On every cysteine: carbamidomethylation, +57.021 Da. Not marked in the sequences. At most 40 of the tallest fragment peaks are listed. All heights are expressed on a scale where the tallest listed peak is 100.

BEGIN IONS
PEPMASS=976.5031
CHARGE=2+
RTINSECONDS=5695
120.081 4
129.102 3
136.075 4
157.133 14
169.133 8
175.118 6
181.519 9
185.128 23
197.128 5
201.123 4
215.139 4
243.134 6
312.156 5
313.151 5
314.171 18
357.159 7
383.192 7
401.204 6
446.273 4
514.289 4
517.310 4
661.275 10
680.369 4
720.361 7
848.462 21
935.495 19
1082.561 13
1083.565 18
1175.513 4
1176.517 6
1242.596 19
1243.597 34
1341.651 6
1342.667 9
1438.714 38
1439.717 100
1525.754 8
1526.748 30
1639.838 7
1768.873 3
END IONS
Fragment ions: 175.12 is y1; 446.27 is y4; 517.31 is y5; 680.37 is y6; 848.46 is y8; 935.50 is y9; 1082.56 is y10; 1242.60 is y11; 1341.65 is y12; 1438.71 is y13; 1525.75 is y14; 185.13 is b2; 314.17 is b3; 514.29 is b5; 157.13 is a2; 169.13 is int PV-CO; 197.13 is int PV; 201.12 is int LS; 215.14 is int LE-CO; 243.13 is int LE; 357.16 is int PVC; 120.08 is Imm-F; 136.08 is Imm-Y
Peptide call: ALELSPVCFSPAYAASLR (99%)
Elemental formula: C88H138N22O26S; Backbone bonds with an ion: 13 of 17; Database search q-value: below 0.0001; Organism: Toxoplasma gondii; Stretches of unproven order: A1-L2, P11-A12, A15-L17

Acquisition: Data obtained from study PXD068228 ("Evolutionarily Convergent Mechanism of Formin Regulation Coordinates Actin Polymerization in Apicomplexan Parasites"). Material from Toxoplasma gondii ME49 was analysed. The study asks how formin 1 (FRM1) in Toxoplasma gondii is positioned at the parasite apex and regulated during the switch from intracellular replication to motility. Proteins bound to beads, likely co-purifying with FRM1, were identified by mass spectrometry; this revealed a complex with a protein methyltransferase. Experimental condition: strain: ME49; extract: in-gel tryptic digest. The digestion used trypsin. MS instrument: Orbitrap Eclipse.